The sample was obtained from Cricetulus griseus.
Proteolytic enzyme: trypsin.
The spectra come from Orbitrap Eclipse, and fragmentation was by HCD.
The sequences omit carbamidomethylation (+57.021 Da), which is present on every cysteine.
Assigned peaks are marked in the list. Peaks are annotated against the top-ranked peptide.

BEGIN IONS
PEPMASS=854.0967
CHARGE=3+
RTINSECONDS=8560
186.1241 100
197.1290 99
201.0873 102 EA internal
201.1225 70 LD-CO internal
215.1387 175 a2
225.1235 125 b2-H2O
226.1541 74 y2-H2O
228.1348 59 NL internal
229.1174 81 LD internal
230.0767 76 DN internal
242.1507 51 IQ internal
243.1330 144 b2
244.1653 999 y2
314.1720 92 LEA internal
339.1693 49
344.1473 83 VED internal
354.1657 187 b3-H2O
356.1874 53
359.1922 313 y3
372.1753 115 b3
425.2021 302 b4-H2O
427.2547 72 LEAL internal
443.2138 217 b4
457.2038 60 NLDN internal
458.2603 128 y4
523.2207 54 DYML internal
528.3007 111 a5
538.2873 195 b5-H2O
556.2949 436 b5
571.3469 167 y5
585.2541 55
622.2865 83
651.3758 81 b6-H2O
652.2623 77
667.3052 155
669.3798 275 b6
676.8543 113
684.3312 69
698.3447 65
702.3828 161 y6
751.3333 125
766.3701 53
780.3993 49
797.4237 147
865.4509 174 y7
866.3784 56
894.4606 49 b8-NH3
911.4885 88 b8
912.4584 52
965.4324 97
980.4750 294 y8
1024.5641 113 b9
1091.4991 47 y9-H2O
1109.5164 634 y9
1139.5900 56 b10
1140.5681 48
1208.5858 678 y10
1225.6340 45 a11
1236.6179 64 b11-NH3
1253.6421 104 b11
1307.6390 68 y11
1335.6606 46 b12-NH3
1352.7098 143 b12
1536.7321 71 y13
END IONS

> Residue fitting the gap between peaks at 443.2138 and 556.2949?
The difference is 113.0811, which corresponds to leucine or isoleucine (L/I), residue mass 113.0841.

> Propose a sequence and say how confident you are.
1. ELEALIQNLDNVVEDYMLVDPK 99%

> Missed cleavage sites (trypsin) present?
Zero missed sites.